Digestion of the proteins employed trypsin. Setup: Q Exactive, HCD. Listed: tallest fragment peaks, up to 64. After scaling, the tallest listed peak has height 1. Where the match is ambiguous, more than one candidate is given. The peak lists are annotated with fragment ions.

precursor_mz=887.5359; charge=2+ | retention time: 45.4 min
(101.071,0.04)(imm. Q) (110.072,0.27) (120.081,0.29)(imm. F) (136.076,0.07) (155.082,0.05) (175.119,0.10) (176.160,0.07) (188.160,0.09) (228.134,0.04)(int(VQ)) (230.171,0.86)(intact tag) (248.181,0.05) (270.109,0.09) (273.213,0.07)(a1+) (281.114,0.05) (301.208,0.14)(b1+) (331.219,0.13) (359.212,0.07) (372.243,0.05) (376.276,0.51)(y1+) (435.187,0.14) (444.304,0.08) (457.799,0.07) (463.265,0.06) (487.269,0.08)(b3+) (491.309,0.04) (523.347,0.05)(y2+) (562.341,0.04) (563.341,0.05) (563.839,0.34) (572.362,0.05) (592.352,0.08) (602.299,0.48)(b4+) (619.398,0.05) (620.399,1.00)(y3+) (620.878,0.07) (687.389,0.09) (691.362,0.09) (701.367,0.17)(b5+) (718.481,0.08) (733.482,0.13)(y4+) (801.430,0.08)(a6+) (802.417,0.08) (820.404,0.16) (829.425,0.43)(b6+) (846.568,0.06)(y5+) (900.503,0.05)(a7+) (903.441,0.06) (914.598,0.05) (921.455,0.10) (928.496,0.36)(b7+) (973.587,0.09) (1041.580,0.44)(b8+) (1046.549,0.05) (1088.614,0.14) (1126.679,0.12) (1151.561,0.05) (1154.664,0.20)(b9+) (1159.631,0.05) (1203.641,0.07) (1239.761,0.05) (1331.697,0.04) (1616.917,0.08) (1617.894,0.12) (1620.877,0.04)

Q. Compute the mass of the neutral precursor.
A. With 1.00728 as the proton mass, (m/z − 1.00728) × 2 = 1773.057 Da.

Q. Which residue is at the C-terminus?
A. It is lysine (K).

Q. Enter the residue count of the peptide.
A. The peptide is 12 residues long.

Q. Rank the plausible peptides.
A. [TMT6plex]-AGEDVQVLIPFK[TMT6plex] - highly likely, 90%

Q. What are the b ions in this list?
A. b1, b3, b4, b5, b6, b7, b8 and b9.

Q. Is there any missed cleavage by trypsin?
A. No missed cleavages.

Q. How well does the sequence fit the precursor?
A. That is an error of +7.3 ppm, since the calculated m/z is 887.5294.

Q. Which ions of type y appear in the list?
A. y1, y2, y3, y4 and y5.